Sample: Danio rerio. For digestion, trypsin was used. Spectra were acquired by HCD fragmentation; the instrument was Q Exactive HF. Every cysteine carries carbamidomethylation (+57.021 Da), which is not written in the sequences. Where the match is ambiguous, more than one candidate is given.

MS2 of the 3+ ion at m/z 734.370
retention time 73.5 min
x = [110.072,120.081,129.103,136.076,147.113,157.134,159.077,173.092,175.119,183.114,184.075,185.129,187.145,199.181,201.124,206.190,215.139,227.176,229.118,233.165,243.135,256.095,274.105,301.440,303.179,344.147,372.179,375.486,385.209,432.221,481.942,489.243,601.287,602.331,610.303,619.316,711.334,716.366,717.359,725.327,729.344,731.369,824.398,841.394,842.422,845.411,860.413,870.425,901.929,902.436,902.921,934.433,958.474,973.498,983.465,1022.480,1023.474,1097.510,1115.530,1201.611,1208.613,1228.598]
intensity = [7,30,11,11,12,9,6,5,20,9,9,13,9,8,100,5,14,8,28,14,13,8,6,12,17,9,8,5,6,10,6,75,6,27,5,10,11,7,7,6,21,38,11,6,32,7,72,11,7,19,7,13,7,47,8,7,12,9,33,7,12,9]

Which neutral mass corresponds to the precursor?
A neutral mass of 2200.088 Da follows from (m/z − 1.00728) × 3.

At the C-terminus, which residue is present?
Arginine [R].

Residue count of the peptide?
The peptide is 20 residues long.

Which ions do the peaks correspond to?
157.134 a2+
159.077 int(GT)
175.119 y1+
185.129 b2+
199.181 int(II-CO)
201.124 int(DI-CO)
215.139 int(IE-CO)
227.176 int(II)
229.118 int(DI)
243.135 int(IE)
256.095 int(GTD-H2O)
274.105 int(GTD)
303.179 y2+
372.179 int(IEE)
385.209 b4+
432.221 y3+
489.243 y4+
601.287 b6+
602.331 y5+
711.334 b7-H2O+
729.344 b7+
731.369 y6+
842.422 b8+
860.413 y7+
973.498 y8+
983.465 b10-NH3+
1097.510 b11-H2O+
1115.530 b11+
1201.611 y10+

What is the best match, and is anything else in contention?
1. IAAETDQIGTDIIEELGEQR [0.99]

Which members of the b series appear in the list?
b2, b4, b6, b7, b8 and b11.

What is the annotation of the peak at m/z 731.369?
m/z 731.369 is y6+: the last 6 residues (ELGEQR), charge 1+.